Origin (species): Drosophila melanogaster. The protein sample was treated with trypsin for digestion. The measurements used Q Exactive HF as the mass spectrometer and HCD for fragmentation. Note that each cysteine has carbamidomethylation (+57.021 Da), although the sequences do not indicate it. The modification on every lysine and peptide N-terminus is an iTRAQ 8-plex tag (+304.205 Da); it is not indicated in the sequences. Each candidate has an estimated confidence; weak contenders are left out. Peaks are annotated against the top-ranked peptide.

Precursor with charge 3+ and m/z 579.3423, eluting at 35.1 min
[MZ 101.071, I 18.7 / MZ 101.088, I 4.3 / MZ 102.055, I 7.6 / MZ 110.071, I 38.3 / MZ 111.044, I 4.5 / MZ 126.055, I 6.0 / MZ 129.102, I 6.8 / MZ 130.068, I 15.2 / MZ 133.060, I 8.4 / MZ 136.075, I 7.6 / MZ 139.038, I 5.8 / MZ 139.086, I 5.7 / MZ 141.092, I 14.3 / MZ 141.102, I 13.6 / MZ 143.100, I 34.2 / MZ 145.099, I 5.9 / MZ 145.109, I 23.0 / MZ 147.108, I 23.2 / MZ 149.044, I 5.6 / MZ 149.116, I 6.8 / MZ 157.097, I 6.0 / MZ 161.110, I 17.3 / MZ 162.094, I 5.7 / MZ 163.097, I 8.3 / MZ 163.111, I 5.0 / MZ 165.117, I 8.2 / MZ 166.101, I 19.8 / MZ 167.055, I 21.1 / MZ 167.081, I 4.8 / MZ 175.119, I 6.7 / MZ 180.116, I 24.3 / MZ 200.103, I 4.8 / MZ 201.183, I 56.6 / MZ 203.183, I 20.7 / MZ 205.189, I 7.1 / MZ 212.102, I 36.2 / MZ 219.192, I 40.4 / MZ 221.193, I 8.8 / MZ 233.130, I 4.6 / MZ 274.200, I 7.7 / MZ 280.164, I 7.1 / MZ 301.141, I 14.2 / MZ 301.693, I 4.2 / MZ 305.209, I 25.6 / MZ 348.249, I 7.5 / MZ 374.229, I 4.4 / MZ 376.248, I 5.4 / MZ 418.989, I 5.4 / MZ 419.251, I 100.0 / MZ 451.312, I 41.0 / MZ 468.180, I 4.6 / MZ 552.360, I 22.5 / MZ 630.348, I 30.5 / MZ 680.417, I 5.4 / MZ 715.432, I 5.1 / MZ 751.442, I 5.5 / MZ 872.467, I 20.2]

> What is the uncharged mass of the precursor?
A neutral mass of 1735.005 Da follows from (m/z − 1.00728) × 3.

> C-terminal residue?
It is lysine (K).

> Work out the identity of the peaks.
451.31 (y1), 552.36 (y2), 680.42 (y3), 419.25 (b1), 630.35 (b3), 872.47 (b5), 101.07 (imm Q), 102.06 (imm E), 305.21 (cleaved tag)

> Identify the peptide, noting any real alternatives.
NPNLELAQTK (confidence 0.99)